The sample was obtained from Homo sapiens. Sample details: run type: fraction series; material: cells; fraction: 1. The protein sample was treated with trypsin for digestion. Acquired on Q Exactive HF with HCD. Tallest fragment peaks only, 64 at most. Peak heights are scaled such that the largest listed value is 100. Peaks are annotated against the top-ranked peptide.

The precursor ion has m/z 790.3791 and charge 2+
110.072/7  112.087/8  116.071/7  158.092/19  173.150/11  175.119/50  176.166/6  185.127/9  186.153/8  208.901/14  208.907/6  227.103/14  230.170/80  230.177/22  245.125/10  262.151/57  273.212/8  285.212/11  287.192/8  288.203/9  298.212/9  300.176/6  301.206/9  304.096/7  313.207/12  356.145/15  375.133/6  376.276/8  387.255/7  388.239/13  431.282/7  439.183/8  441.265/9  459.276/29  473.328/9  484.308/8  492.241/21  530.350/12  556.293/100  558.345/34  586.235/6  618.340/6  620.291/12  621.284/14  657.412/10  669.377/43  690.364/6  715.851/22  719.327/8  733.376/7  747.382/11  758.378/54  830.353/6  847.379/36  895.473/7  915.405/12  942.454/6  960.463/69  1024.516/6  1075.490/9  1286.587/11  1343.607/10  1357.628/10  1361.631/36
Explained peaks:
- 175.119: y1 +R
- 262.151: y2 +S
- 492.241: y4 +TE
- 621.284: y5 +E
- 847.379: y7 +PE
- 960.463: y8 +I
- 1075.490: y9 +D
- 620.291: b3 +(tmt)-M(ox)QD
- 733.376: b4 +I
- 158.092: y1-NH3
- 245.125: y2-NH3
- 830.353: y7-NH3
- 441.265: b2-CH4SO
- 556.293: b3-CH4SO
- 669.377: b4-CH4SO
- 895.473: b6-CH4SO
- 1024.516: b7-CH4SO
- 758.378: p-CH4SO^2
- 356.145: internal PEE
- 586.235: internal PEETE
- 112.087: imm. R-NH3
- 230.170: cleaved tag
Proposed peptides:
1. (tmt)-M(ox)QDIPEETESR (99%)
Mods: a TMT 6/10/11-plex tag on the N-terminus and oxidation on M1 | Chemical formula: C61[13C]4H107N16[15N]O26S | Explained intensity: 58% | Backbone bonds with an ion: 7 of 10 | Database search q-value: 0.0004 | Protein's organism: Homo sapiens | Measured neutral mass: 1578.744 Da | Residues whose order the peaks leave open: M1-Q2, P5-E6, T8-E9